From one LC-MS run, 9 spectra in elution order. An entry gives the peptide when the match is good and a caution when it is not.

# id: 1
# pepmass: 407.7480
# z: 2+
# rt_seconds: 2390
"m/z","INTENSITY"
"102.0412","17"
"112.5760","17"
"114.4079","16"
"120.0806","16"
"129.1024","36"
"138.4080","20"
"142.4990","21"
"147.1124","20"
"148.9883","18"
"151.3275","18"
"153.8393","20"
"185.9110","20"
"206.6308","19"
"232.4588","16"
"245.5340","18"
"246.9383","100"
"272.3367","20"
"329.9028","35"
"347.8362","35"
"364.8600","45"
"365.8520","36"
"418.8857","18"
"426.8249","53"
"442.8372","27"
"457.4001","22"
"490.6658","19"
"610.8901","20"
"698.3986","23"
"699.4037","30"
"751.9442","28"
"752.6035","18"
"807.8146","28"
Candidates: not identified

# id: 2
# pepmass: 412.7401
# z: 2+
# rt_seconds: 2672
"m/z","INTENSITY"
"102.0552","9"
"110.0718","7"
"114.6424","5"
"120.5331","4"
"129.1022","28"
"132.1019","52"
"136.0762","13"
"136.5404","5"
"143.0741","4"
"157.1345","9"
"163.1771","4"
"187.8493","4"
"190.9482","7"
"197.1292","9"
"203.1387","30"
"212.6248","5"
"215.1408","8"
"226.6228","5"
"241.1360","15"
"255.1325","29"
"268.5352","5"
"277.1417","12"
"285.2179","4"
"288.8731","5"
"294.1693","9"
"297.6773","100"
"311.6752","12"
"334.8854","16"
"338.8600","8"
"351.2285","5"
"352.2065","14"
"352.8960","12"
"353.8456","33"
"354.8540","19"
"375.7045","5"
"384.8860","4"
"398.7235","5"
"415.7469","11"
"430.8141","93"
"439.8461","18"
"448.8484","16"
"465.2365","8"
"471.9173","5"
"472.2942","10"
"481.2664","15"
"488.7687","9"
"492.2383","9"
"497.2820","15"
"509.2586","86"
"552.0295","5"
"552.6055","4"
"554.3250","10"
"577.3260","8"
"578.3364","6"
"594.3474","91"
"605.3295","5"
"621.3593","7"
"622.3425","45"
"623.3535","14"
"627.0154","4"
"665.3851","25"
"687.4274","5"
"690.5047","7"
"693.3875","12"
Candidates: {"HRGTGIAL": "90%"}
Calculated monoisotopic mass: 823.4664 Da; Bond coverage: 5 of 7; Protein: Succinate dehydrogenase cytochrome b560 subunit, mitochondrial (SDHC, Q99643)
Peak identities:
ion	m/z
y1	132.1019
y2	203.1387
b2	294.1693
b4(2+)	226.6228
b5	509.2586
b5(2+)	255.1325
b6	622.3425
b6(2+)	311.6752
b7	693.3875
b2-NH3	277.1417
b5-NH3	492.2383
a5	481.2664
a6	594.3474
a7	665.3851
imm. H	110.0718

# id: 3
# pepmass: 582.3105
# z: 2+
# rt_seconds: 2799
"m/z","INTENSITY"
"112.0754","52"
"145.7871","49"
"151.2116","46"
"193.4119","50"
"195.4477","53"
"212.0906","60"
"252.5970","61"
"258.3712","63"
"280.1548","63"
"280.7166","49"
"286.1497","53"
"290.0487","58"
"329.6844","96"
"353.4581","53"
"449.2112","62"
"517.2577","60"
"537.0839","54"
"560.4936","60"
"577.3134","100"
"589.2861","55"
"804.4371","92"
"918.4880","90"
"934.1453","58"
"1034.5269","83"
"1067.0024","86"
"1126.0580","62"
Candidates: {"ERYKVQNNL": "75%"}
Peak identities:
ion	m/z
b2	286.1497
b3	449.2112
b4	577.3134
b6	804.4371
b7	918.4880
b4-H2O(2+)	280.1548
b5-H2O(2+)	329.6844

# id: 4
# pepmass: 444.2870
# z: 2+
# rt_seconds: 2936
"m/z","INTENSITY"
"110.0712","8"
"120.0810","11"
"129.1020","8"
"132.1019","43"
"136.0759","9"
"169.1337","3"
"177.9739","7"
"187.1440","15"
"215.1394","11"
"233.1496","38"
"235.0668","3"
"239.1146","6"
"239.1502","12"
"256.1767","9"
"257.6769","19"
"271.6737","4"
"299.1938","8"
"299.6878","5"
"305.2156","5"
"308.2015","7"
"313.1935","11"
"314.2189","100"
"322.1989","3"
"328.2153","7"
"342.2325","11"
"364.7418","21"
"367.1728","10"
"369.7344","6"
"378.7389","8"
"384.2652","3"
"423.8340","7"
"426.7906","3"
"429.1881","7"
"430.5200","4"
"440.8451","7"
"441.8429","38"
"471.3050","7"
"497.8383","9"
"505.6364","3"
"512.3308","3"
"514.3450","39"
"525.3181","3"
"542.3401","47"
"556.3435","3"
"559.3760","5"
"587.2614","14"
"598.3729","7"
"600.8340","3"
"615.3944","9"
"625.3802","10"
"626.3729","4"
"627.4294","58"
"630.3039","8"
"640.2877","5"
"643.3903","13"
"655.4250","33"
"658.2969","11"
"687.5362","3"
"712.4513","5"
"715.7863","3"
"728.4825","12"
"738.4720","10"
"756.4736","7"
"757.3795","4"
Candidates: {"VRKSALTL": "95%"}
Calculated monoisotopic mass: 886.5600 Da; Bond coverage: 5 of 7; Protein: HEAT repeat-containing protein 5B (HEATR5B, Q9P2D3)
Peak identities:
ion	m/z
y1	132.1019
y2	233.1496
b2	256.1767
b4	471.3050
b5	542.3401
b5(2+)	271.6737
b6	655.4250
b6(2+)	328.2153
b7	756.4736
b7(2+)	378.7389
y2-H2O	215.1394
b2-NH3	239.1502
b5-NH3	525.3181
b7-H2O(2+)	369.7344
a5	514.3450
a6	627.4294
a7	728.4825

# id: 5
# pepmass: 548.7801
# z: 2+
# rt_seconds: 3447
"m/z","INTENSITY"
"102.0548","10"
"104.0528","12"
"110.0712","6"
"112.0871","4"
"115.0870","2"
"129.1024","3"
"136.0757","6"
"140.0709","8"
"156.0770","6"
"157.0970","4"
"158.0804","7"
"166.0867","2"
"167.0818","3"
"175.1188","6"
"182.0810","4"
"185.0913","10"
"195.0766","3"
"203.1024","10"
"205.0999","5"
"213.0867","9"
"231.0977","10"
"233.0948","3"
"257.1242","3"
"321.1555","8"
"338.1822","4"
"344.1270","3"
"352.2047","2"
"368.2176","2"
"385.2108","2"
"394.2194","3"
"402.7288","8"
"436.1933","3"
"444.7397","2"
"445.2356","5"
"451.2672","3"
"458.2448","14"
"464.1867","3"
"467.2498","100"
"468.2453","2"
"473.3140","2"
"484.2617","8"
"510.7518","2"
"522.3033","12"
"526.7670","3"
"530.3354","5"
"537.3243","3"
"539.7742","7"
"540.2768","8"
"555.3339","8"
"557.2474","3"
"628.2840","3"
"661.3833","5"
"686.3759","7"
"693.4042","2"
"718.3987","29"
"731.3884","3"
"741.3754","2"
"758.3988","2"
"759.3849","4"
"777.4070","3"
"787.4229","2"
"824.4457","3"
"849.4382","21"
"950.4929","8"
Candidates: {"ETMGRALRY": "99%"}
Calculated monoisotopic mass: 1095.5495 Da; Bond coverage: 7 of 8
Peak identities:
ion	m/z
y1	182.0810
y2	338.1822
y3	451.2672
y4	522.3033
y6(2+)	368.2176
y8(2+)	484.2617
b2	231.0977
b7	759.3849
b8(2+)	458.2448
y2-NH3	321.1555
y5-NH3	661.3833
y6-NH3	718.3987
y7-NH3	849.4382
y8-NH3	950.4929
b2-H2O	213.0867
b3-H2O	344.1270
b5-H2O	557.2474
b6-H2O	628.2840
b7-H2O	741.3754
a1	102.0548
a2	203.1024
a7	731.3884
prec-H2O(2+)	539.7742
TM-CO internal	205.0999
TM internal	233.0948
imm. M	104.0528
imm. R-NH3	112.0871
imm. Y	136.0757
prec-H2O(2+) isotope	540.2768

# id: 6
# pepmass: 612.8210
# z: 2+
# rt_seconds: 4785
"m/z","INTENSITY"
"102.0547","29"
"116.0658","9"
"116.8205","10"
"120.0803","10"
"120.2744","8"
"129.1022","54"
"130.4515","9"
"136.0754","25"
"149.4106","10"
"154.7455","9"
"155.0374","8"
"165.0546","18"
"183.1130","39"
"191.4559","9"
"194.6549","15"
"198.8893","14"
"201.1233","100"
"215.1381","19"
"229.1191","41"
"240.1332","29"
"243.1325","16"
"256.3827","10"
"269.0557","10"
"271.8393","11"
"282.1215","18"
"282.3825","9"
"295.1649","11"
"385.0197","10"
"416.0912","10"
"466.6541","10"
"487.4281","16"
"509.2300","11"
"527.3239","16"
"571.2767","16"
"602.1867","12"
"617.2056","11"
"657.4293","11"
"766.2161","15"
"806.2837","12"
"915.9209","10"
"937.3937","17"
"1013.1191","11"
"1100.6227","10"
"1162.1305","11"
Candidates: no peptide assigned

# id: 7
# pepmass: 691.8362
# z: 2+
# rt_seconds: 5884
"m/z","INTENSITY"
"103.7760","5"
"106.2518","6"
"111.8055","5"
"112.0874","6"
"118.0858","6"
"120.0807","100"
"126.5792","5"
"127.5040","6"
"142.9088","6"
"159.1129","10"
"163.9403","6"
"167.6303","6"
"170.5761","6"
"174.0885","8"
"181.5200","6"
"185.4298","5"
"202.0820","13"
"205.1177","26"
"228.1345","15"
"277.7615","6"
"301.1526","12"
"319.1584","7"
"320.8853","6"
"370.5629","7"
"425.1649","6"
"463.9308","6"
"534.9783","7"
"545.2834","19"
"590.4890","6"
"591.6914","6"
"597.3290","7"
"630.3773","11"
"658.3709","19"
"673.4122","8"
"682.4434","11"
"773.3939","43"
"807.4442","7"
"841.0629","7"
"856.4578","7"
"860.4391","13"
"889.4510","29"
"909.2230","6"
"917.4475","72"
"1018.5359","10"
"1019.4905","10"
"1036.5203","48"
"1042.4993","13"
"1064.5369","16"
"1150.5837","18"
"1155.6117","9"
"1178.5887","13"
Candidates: {"RPYGALDSGFNSV": "98%"}
Calculated monoisotopic mass: 1381.6626 Da; Bond coverage: 8 of 12; Protein: DISP complex protein LRCH3 (LRCH3, Q96II8)
Peak identities:
ion	m/z
y1	118.0858
y2	205.1177
y3	319.1584
b5	545.2834
b6	658.3709
b7	773.3939
b8	860.4391
b9	917.4475
b10	1064.5369
y3-H2O	301.1526
a9	889.4510
a10	1036.5203
NS-CO internal	174.0885
NS internal	202.0820
imm. R-NH3	112.0874
imm. F	120.0807

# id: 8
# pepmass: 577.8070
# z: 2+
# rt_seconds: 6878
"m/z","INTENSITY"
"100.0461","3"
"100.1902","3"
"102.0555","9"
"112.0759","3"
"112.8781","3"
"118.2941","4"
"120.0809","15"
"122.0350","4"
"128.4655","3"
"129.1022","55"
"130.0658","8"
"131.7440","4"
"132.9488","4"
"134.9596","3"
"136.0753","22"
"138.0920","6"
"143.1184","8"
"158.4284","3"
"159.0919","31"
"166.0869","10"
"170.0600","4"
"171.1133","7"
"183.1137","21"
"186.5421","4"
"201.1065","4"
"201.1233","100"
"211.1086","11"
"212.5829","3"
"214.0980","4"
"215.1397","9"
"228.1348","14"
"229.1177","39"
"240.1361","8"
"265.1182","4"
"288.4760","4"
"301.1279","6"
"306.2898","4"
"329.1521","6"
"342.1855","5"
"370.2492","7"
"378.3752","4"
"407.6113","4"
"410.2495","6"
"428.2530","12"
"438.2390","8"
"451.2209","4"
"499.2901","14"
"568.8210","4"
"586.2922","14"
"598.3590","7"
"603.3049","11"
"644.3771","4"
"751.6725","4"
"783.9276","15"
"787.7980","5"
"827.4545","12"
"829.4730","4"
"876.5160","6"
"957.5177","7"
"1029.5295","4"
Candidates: unknown

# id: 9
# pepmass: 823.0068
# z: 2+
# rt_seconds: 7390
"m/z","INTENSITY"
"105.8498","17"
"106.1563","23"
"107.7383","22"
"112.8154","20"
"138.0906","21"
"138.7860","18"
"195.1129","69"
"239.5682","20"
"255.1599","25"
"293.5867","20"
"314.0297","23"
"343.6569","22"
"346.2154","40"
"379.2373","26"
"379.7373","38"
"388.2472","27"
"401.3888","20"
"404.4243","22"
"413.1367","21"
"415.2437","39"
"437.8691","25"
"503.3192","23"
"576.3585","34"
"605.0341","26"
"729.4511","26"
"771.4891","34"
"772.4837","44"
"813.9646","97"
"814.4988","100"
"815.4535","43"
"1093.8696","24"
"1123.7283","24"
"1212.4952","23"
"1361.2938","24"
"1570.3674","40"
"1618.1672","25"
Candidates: not identified

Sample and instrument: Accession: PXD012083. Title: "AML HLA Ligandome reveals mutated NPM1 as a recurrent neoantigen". The analysed material came from Homo sapiens. Recorded for this sample: material: peripheral blood mononuclear cells; clinical group: acute myeloid leukemia; extract: HLA-bound peptides (immunoprecipitation). Sample preparation did not include digestion with a protease. Fragmentation | HCD.